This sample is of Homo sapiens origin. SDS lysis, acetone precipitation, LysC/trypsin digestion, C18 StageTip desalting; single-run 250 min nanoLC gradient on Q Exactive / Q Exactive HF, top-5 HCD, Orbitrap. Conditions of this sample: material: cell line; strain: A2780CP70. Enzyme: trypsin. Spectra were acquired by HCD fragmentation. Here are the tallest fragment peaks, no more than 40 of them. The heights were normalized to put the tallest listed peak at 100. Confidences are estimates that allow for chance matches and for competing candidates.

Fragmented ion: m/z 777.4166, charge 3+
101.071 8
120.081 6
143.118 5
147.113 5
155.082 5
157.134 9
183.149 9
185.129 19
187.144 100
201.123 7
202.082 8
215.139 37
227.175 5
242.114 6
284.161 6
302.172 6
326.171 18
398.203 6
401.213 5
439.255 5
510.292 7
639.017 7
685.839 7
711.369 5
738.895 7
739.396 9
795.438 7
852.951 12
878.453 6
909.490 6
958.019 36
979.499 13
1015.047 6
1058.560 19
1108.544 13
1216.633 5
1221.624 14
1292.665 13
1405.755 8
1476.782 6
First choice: TLSNPLDLALALETTNSLC[Carbamidomethyl]RK
P(correct): 99%
PTMs: carbamidomethylation on C19
Molecular formula: C99H172N28O34S
Monoisotopic mass: 2329.2311 Da
Mass error: -1.4 ppm
From protein: SURP and G-patch domain-containing protein 2 (SUGP2, Q8IX01)
Location: 458-478
Species: Homo sapiens
Observed mass: 2329.228 Da
Residues whose order the peaks leave open: T1-L2, T15-R20
Identified fragments:
  147.113 y1
  157.134 int LA-CO
  185.129 int LA
  187.144 a2
  201.123 int LS
  202.082 int SN
  215.139 b2
  284.161 b3-H2O
  302.172 b3
  326.171 int PLD
  398.203 b4-H2O
  439.255 int PLDL
  510.292 int PLDLA
  738.895 y13^2
  739.396 y13^2 13C
  795.438 y14^2
  852.951 y15^2
  878.453 y7
  909.490 y16^2
  958.019 y17^2
  979.499 y8
  1015.047 y18^2
  1058.560 y19^2
  1108.544 y9
  1221.624 y10
  1292.665 y11
  1405.755 y12
  1476.782 y13